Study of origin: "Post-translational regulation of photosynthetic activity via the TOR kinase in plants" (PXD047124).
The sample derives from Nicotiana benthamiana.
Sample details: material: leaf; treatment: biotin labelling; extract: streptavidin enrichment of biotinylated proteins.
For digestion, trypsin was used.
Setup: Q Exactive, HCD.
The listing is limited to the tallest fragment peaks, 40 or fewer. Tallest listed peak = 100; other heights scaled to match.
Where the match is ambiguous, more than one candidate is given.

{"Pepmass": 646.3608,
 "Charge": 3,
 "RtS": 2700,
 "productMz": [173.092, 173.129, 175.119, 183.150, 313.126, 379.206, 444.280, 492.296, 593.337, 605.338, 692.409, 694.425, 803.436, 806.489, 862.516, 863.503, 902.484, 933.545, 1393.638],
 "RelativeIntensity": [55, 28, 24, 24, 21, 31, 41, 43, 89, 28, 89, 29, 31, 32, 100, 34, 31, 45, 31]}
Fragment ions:
175.12 y1
379.21 y3
492.30 y4
593.34 y5
692.41 y6
862.52 y8
933.55 y9
173.09 b2
Proposed peptide: TAVTTTLAGSTAGIVTLFGR (confidence 90%)
Modified residues: none
Molecular formula: C85H145N23O28
Calculated monoisotopic mass: 1936.0629 Da
Backbone bonds with an ion: 8 of 19
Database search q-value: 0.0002